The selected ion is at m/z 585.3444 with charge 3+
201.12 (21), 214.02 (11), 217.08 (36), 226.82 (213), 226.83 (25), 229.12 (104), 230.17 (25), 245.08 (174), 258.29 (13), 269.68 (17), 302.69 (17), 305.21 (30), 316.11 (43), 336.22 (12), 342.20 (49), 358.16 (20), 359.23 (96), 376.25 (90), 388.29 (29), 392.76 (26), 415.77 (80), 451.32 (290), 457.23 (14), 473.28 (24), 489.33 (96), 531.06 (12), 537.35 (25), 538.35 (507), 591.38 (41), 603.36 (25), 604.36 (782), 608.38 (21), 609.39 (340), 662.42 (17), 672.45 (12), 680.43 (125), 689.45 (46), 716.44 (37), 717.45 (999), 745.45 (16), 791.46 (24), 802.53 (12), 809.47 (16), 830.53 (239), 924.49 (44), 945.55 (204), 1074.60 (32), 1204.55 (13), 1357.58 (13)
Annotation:
m/z 201.12: internal ID-CO
m/z 217.08: internal DE-CO
m/z 229.12: internal ID
m/z 245.08: internal DE
m/z 269.68: y2²⁺
m/z 305.21: cleaved tag
m/z 316.11: internal DEA
m/z 342.20: internal IDL
m/z 358.16: internal IDE
m/z 376.25: b1
m/z 451.32: y1
m/z 457.23: internal DLID
m/z 489.33: b2
m/z 538.35: y2
m/z 591.38: y3-H2O
m/z 604.36: b3
m/z 609.39: y3
m/z 662.42: y4-H2O
m/z 680.43: y4
m/z 689.45: a4
m/z 717.45: b4
m/z 791.46: y5-H2O
m/z 802.53: a5
m/z 809.47: y5
m/z 830.53: b5
m/z 924.49: y6
m/z 945.55: b6
m/z 1074.60: b7
Peptide matches: {"[+304.2071]-AIDLIDEAASK[+304.2071]": 0.99}
PTMs: a TMTpro tag on the N-terminus and a TMTpro tag on K11; Molecular formula: C65[13C]14H134N14[15N]4O25; Calculated mass: 1753.0119 Da; Precursor error: -0.3 ppm; Explained intensity: 86%; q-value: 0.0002; Protein: Chaperone protein ClpB (clpB, Q6MIV0); Position in protein: 386-396

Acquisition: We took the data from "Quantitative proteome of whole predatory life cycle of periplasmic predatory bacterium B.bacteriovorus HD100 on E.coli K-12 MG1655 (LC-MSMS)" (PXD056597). The sample was prepared from Bdellovibrio bacteriovorus HD100. Experimental condition: strain: HD100 and K-12 MG1655; material: cell pellet; genotype: wild type; medium: Ca/HEPES buffer. The proteins underwent trypsin digestion. Acquired on Orbitrap Fusion Lumos.